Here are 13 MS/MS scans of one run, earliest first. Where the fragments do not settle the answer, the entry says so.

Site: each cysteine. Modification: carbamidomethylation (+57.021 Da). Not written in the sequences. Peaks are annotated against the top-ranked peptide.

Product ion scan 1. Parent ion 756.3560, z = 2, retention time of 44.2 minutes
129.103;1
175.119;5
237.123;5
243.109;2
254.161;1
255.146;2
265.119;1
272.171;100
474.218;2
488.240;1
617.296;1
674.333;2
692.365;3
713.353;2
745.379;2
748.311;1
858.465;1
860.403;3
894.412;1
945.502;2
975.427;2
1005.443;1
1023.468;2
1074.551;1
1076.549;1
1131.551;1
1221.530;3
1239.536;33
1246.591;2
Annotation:
mz,ion
175.119,y1
237.123,a2
254.161,y2-H2O
255.146,y2-NH3
265.119,b2
272.171,y2
474.218,int. KETD
488.240,y4
617.296,y5
745.379,y6
748.311,b7-H2O
858.465,y7
894.412,b8
945.502,y8
1005.443,b9-H2O
1023.468,b9
1074.551,y9
1131.551,y10
1221.530,b11-H2O
1239.536,b11
1246.591,y11
Interpretation: TYDGESLKETDPR with an M+1 precursor
Estimated confidence: 99%
Other candidates: nothing close
PTMs: none
Explained intensity: 92%
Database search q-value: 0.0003

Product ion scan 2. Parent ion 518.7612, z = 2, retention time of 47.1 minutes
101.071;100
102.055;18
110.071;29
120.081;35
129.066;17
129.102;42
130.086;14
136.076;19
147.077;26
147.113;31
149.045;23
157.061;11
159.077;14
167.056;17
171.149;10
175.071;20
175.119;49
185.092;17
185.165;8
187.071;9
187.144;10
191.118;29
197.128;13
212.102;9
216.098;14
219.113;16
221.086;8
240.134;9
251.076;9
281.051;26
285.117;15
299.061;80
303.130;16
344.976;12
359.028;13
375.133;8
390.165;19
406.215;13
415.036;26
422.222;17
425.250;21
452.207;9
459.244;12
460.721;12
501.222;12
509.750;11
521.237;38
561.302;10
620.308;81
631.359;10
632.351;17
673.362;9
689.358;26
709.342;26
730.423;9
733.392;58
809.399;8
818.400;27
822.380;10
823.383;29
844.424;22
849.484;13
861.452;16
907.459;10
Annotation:
mz,ion
101.071,imm. Q
129.102,y1-H2O
130.086,y1-NH3
147.077,a2
147.113,y1
157.061,b2-H2O
175.071,b2
285.117,b3-H2O
303.130,b3
375.133,int. VDC
406.215,y3
422.222,y7-H2O^2
509.750,precursor-NH3^2
521.237,y4
620.308,y5
733.392,y6
844.424,y7-NH3
861.452,y7
Interpretation: SSQIVDCVK with an M+1 precursor
Estimated confidence: 99%
Other candidates: nothing close
PTMs: only the fixed ones
Explained intensity: 39%
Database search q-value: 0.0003

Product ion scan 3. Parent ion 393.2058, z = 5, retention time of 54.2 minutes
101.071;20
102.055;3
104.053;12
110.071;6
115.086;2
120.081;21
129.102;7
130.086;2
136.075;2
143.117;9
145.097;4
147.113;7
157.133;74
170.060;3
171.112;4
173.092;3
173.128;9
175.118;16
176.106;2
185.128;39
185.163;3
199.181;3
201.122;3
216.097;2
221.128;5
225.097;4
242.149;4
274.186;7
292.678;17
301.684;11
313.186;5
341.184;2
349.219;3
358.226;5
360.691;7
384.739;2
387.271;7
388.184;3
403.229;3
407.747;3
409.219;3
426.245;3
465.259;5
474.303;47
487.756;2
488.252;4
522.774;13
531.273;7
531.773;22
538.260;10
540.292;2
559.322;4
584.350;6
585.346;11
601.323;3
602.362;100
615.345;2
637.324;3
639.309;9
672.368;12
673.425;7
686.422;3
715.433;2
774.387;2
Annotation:
mz,ion
101.071,imm. Q
102.055,imm. E
110.071,imm. H
120.081,imm. F
129.102,y1-H2O
130.086,y1-NH3
145.097,a2
147.113,y1
173.092,b2
201.122,y2-NH3
388.184,b4
465.259,y4-H2O
540.292,y5
774.387,y7
Interpretation: TAQSLGIEHIHSFGQHAK with an M+1 precursor
Estimated confidence: 70%
Other candidates: nothing close

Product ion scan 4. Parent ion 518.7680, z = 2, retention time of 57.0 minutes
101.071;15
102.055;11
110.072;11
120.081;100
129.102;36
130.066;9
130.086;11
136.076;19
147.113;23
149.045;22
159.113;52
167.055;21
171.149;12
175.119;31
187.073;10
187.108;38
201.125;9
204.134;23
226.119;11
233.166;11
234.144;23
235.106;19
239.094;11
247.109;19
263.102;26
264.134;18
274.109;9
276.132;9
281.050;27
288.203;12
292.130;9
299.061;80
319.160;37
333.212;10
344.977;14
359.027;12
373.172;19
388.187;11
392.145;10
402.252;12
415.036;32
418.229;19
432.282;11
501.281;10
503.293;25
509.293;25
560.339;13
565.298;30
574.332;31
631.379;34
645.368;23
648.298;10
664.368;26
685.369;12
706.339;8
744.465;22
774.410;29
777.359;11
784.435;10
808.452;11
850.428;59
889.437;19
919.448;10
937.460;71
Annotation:
mz,ion
102.055,imm. E
120.081,imm. F
129.102,y1-H2O
130.086,y1-NH3
147.113,y1
159.113,a2
187.108,b2
204.134,y2
226.119,b3-H2O
319.160,y3
373.172,b4
418.229,y4
565.298,y5
664.368,y6
850.428,y8
919.448,y9-H2O
937.460,y9
Interpretation: VSGEVFVN[Deamidated]GK
Estimated confidence: 99%
Other candidates: nothing close
PTMs: deamidation on N8
Mass error: -2.1 ppm
Explained intensity: 41%
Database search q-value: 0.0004

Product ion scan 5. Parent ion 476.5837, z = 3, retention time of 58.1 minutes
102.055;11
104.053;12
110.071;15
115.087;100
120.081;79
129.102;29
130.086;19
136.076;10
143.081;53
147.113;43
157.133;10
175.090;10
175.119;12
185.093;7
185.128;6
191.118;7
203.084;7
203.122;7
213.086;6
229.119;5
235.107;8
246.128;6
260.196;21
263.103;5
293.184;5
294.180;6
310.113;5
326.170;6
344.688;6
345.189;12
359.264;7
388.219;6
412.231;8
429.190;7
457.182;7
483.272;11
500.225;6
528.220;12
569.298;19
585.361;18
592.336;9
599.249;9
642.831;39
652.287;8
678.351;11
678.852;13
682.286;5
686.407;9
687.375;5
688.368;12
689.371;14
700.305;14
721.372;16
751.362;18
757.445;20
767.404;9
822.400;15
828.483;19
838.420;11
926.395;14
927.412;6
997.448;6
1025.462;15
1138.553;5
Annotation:
mz,ion
102.055,imm. E
110.071,imm. H
115.087,a2
120.081,imm. F
129.102,y1-H2O
130.086,y1-NH3
143.081,b2
147.113,y1
229.119,int. EV
260.196,y2
293.184,y5^2
310.113,int. GDH
326.170,int. PEV
359.264,y3
457.182,int. FGDH
483.272,y9^2
569.298,y11^2
585.361,y5
642.831,y12^2
652.287,b7-H2O
678.351,y13^2
678.852,y13^2 iso1
686.407,y6
757.445,y7
828.483,y8
Interpretation: AAFGDHAATPEVIK with an M+1 precursor
Estimated confidence: 99%
Other candidates: nothing close
PTMs: none
Explained intensity: 61%
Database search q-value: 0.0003

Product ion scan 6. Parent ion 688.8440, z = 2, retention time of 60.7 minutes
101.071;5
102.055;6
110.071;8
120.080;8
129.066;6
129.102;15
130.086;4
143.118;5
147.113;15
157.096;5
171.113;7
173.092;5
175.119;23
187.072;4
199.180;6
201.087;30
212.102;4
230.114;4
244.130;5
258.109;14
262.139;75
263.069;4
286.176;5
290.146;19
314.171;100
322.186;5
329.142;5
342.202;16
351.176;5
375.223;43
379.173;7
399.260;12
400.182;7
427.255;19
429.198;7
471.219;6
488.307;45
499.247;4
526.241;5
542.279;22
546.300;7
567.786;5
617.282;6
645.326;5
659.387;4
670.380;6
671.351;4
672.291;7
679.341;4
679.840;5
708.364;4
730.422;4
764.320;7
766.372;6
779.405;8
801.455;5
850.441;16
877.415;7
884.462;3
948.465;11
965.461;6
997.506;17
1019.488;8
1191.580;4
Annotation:
mz,ion
102.055,imm. E
110.071,imm. H
120.080,imm. F
157.096,a2
175.119,y1
322.186,y2
351.176,a4
379.173,b4
526.241,b5
567.786,y10^2
679.341,precursor-H2O^2
679.840,precursor-H2O^2 iso1
708.364,y6
779.405,y7
850.441,y8
997.506,y9
1191.580,y11
Interpretation: SPGHFAATVGEFR with an M+1 precursor
Estimated confidence: 99%
Other candidates: nothing close
PTMs: none
Explained intensity: 18%
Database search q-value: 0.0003

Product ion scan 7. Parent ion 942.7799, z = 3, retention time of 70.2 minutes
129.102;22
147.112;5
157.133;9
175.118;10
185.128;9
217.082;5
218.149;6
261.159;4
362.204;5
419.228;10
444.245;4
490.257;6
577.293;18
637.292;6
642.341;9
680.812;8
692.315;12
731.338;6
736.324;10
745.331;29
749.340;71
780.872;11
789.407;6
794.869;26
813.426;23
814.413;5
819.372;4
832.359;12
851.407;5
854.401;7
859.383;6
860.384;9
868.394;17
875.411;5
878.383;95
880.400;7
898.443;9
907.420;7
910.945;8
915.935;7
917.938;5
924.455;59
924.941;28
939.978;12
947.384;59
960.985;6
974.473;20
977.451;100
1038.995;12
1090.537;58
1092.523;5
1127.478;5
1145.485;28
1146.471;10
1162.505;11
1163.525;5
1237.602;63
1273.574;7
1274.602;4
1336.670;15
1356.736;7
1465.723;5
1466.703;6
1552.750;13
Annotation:
mz,ion
129.102,y1-H2O
147.112,y1
157.133,a2
185.128,b2
217.082,int. SE
218.149,y2
261.159,int. FL
362.204,y4
419.228,y5
444.245,int. KSEV
490.257,y6
577.293,y7
637.292,b11^2
642.341,int. PTKSEV
680.812,b12^2
692.315,y8
731.338,y9-H2O
736.324,b13-H2O^2
745.331,b13^2
749.340,y9
794.869,b14^2
832.359,b7
868.394,b15^2
878.383,y10
915.935,b16-H2O^2
924.941,b16^2
939.978,y19^2
947.384,b8
974.473,b17^2
977.451,y11
1038.995,b18^2
1090.537,y12
1127.478,b10-H2O
1145.485,b10
1237.602,y13
1273.574,b11
1336.670,y14
1465.723,y15
1552.750,y16
Interpretation: LADCSERDPTKSEVFLVEGDSAGGSAK with an M+1 precursor
Estimated confidence: 99%
Other candidates: nothing close
PTMs: only the fixed ones
Explained intensity: 78%
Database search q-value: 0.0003

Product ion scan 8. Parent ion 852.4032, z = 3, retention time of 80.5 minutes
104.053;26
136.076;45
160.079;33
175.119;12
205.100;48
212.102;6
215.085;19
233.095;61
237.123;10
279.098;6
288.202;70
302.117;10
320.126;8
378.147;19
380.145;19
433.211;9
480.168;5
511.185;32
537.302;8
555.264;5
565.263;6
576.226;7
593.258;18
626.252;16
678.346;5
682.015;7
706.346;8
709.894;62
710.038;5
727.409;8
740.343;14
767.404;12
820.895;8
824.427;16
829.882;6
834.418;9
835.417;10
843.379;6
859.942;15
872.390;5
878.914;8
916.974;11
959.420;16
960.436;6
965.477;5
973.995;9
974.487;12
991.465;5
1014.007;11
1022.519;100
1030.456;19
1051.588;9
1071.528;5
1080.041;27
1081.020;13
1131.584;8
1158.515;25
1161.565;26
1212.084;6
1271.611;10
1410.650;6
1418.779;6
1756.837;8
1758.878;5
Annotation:
mz,ion
104.053,imm. M
136.076,imm. Y
175.119,y1
205.100,a2
212.102,int. PN
215.085,b2-H2O
233.095,b2
279.098,int. YD
288.202,y2
378.147,b3-H2O
380.145,int. TYD
511.185,b4
626.252,int. PNNAND
709.894,y12^2
727.409,y6
767.404,y13^2
824.427,y14^2
859.942,y15^2
916.974,y16^2
965.477,y17-NH3^2
973.995,y17^2
1014.007,y18-NH3^2
1022.519,y18^2
1051.588,y9
1071.528,y19-NH3^2
1080.041,y19^2
1161.565,y20^2
1212.084,y21^2
1418.779,y12
Interpretation: MTYDPNNANDPNRPLNPNLDLR with an M+1 precursor
Estimated confidence: 99%
Other candidates: nothing close
PTMs: none
Explained intensity: 67%
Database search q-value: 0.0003

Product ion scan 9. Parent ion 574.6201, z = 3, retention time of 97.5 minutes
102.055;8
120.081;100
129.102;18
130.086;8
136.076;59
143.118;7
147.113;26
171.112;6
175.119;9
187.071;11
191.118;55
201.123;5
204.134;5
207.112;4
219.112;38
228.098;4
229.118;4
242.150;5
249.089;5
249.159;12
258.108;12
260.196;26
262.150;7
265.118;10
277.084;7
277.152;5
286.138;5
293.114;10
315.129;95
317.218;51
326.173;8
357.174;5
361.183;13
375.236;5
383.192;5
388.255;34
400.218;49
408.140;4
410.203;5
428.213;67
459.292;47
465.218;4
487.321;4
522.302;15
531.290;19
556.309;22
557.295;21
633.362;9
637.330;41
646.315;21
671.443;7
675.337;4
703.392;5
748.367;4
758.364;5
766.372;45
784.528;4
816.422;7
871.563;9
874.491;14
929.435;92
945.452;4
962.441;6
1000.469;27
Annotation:
mz,ion
102.055,imm. E
136.076,imm. Y
175.119,y1
361.183,y3
531.290,y5
646.315,y6
675.337,b6
758.364,b7-H2O
816.422,y8
962.441,b9
Interpretation: YPAETITEGLDGLGER with an M+1 precursor
Estimated confidence: 90%
Other candidates: nothing close
PTMs: none
Explained intensity: 12%
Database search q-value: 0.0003

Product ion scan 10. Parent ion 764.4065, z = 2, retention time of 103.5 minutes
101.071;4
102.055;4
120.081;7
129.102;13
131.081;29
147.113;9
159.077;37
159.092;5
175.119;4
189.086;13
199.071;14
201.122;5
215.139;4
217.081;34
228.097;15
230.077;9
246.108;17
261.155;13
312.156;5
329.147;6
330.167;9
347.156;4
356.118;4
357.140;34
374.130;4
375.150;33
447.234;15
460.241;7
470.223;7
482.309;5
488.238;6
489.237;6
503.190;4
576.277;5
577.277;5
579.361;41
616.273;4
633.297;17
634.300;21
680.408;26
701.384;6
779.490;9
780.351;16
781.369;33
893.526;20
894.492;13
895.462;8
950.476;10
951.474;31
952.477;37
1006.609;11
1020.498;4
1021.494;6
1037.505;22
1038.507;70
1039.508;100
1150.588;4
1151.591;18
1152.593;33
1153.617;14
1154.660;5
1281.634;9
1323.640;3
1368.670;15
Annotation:
mz,ion
120.081,imm. F
175.119,y1
230.077,b2
356.118,b4-H2O
374.130,b4
482.309,y4
503.190,b5-H2O
579.361,y5
616.273,b6-H2O
680.408,y6
779.490,y7
893.526,y8
1006.609,y9
Interpretation: NDGSFLNVTPPPLR with an M+1 precursor
Estimated confidence: 45%
Other candidates: NDGSFLNVTPPPIR with an M+1 precursor (confidence 45%)
Leucine and isoleucine cannot be told apart here.

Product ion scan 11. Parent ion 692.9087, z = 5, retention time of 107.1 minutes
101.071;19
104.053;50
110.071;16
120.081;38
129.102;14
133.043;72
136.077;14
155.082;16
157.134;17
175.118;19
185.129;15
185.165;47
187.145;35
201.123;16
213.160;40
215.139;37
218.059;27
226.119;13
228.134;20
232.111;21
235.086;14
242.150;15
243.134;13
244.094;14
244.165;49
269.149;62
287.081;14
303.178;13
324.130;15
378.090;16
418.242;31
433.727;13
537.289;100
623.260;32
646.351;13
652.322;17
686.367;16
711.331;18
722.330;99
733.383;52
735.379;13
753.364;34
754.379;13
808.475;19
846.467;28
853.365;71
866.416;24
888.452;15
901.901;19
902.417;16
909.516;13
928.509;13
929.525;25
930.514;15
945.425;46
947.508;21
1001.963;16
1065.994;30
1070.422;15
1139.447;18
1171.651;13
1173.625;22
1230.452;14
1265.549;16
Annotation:
mz,ion
101.071,imm. Q
104.053,imm. M
110.071,imm. H
120.081,imm. F
133.043,imm. C(cam)
136.077,imm. Y
157.134,int. AL-CO
175.118,y1
185.129,int. AL
187.145,int. IT-CO
201.123,int. LS
215.139,int. IT
218.059,int. CG
228.134,int. VGA
242.150,int. GAL
269.149,y4^2
303.178,y2
324.130,b3
378.090,int. CGC
433.727,y7^2
537.289,y4
623.260,b6
652.322,y5
711.331,y12^2
722.330,b7
753.364,y6
853.365,b8
901.901,y15^2
945.425,y16^2
1001.963,y17^2
1065.994,y19^2
1070.422,b10
1230.452,b11
Interpretation: DAHPMAVMCGCVGALSAFYHDSTDITDPHQR with an M+1 precursor
Estimated confidence: 99%
Other candidates: nothing close
PTMs: only the fixed ones
Explained intensity: 62%
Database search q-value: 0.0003

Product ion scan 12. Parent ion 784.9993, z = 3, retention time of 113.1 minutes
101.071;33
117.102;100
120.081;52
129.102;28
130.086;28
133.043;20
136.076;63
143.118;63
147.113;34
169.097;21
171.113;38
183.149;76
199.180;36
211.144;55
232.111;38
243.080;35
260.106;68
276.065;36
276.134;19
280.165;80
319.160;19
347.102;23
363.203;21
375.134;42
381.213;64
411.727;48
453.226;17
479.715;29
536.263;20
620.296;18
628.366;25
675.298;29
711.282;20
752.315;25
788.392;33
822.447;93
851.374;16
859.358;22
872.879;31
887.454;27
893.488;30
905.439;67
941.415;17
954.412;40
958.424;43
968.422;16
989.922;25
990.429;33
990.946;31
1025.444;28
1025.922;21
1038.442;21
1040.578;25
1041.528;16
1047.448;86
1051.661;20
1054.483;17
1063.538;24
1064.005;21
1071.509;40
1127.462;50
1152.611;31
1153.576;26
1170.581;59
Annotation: nothing assigned
Interpretation: unidentified

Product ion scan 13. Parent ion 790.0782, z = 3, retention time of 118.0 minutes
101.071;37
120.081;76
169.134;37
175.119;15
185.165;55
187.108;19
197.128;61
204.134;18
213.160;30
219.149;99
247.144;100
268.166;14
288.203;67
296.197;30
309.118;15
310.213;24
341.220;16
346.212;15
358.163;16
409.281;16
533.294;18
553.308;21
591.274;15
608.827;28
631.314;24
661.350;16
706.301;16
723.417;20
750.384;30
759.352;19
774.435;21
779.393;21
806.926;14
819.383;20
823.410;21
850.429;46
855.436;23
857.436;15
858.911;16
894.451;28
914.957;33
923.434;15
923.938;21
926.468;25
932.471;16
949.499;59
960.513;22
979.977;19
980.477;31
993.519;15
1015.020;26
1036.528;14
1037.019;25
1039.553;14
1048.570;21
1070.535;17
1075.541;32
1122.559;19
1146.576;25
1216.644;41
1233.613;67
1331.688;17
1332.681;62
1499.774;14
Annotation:
mz,ion
120.081,imm. F
169.134,a2
197.128,b2
296.197,b3
409.281,b4
591.274,y6
706.301,y7
819.383,y8
858.911,y17^2
923.434,y18^2
923.938,y18^2 iso1
932.471,y9
979.977,y19^2
980.477,y19^2 iso1
1036.528,y20^2
Interpretation: VPVILESLGAGDFHLIDSGNGEK with an M+1 precursor
Estimated confidence: 45%
Other candidates: VPVILESIGAGDFHLIDSGNGEK with an M+1 precursor (confidence 45%)
Leucine and isoleucine cannot be told apart here.

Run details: Enzyme used for proteolysis: trypsin. Tandem mass spectra were obtained on Orbitrap Exploris 480 by means of HCD fragmentation.